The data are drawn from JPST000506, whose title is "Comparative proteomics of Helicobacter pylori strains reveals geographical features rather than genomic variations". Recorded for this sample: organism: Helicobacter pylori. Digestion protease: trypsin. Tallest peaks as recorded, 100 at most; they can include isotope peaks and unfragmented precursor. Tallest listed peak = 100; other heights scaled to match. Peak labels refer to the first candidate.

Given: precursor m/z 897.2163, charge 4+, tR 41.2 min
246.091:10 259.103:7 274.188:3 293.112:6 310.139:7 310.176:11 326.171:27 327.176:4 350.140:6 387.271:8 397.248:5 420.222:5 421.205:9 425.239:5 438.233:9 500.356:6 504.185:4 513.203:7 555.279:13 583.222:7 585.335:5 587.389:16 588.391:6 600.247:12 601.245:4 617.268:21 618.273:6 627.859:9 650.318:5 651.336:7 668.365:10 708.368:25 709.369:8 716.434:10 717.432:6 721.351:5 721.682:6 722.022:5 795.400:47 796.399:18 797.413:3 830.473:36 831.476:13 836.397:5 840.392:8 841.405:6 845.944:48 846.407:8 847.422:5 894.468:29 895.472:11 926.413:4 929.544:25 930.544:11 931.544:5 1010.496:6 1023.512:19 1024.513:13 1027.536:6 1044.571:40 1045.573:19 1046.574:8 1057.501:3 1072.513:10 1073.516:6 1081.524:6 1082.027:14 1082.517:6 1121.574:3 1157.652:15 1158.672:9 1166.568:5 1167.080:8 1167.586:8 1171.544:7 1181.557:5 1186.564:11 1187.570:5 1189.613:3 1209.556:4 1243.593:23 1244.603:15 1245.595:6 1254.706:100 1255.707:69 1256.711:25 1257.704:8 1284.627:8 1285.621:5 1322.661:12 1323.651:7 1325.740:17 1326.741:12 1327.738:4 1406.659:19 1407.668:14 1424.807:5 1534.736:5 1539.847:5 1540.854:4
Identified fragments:
m/z 274.188: y2
m/z 326.171: int LPD
m/z 327.176: int LPD M+1
m/z 350.140: int PDH
m/z 387.271: y3
m/z 425.239: int PLDV
m/z 500.356: y4
m/z 513.203: int PDHY
m/z 585.335: b5
m/z 587.389: y5
m/z 588.391: y5 M+1
m/z 627.859: y11++
m/z 716.434: y6
m/z 717.432: y6 M+1
m/z 721.351: b18+++
m/z 721.682: b18+++ M+1
m/z 722.022: b18+++ M+2
m/z 830.473: y7
m/z 831.476: y7 M+1
m/z 836.397: b14++
m/z 846.407: b7
m/z 847.422: b7 M+1
m/z 929.544: y8
m/z 930.544: y8 M+1
m/z 931.544: y8 M+2
m/z 1027.536: y9-NH3
m/z 1044.571: y9
m/z 1045.573: y9 M+1
m/z 1046.574: y9 M+2
m/z 1072.513: b9
m/z 1073.516: b9 M+1
m/z 1081.524: b18++
m/z 1082.027: b18++ M+1
m/z 1082.517: b18++ M+2
m/z 1157.652: y10
m/z 1158.672: y10 M+1
m/z 1166.568: b20++
m/z 1167.080: b20++ M+1
m/z 1167.586: b20++ M+2
m/z 1209.556: b10
m/z 1254.706: y11
m/z 1255.707: y11 M+1
m/z 1256.711: y11 M+2
m/z 1257.704: y11 M+3
m/z 1322.661: b11
m/z 1323.651: b11 M+1
m/z 1325.740: y12
m/z 1326.741: y12 M+1
m/z 1327.738: y12 M+2
m/z 1424.807: y13
m/z 1534.736: b13
m/z 1539.847: y14
m/z 1540.854: y14 M+1
Assignment: RISVEC[+57.0215]TPEHLPDHYLVDVAPLDVNESILVR, 99%
Elemental formula: C158H253N43O50S; Calculated mass: 3584.8297 Da; Precursor error: +1.8 ppm; Bond coverage: 20 of 30; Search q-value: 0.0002; Protein match: Large ribosomal subunit protein bL25 (rplY, A0A1V3B3I8); Order not fixed by the main ion series: R1-E5, C6-T7, P8-E9, P12-D13, Y15-V17, V30-R31
Probable co-eluting peptide: NMSGNLPETINIYGYEVSGNVQYK, charge 3, m/z 897.43; its peaks: b2 246.091, y2 310.176, y3 438.233, b5 504.185, b6 617.268, y6 708.368, y7 795.400, y8 894.468, y9 1023.512, b10 1057.501, b11 1171.544, y10 1186.564, y11 1243.593, b12 1284.627, y12 1406.659